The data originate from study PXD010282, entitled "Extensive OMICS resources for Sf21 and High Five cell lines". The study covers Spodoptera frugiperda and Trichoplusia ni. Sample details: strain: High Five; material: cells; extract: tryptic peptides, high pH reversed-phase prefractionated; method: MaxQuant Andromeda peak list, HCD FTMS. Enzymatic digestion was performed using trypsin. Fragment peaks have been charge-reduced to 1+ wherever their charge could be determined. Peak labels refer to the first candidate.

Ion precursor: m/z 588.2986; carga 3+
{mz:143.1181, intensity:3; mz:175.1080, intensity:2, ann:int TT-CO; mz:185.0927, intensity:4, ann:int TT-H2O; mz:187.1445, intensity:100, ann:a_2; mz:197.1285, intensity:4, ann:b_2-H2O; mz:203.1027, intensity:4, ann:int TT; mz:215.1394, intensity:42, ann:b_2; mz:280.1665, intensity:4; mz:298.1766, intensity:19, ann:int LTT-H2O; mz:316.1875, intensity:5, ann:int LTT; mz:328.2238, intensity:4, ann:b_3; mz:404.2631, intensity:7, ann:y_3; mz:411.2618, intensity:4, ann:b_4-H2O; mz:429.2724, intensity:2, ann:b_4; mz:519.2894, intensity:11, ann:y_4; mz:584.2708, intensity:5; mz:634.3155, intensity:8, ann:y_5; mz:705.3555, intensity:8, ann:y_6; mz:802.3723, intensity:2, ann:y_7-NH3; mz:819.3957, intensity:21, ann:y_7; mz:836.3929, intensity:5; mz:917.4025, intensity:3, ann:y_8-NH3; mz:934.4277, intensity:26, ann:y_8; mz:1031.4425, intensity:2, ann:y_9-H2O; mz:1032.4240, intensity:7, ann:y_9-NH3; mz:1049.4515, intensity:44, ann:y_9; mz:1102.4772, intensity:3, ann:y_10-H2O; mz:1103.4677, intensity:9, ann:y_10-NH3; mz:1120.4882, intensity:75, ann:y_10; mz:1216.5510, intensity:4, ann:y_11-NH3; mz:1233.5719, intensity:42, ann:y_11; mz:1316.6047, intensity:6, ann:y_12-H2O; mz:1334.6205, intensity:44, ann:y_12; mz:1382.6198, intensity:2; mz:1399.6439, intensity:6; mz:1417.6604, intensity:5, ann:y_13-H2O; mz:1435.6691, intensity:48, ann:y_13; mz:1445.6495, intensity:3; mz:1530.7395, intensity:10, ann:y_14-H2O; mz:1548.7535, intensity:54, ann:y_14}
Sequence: TLLTTLADDNADDRTK
Estimated confidence: 0.99
Also possible: none close
Modified residues: none | Molecular formula: C72H123N21O30 | Explained intensity: 96% | Cleavages seen: 12 of 15 | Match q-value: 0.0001 | Order not fixed by the main ion series: T1-L2, R14-K16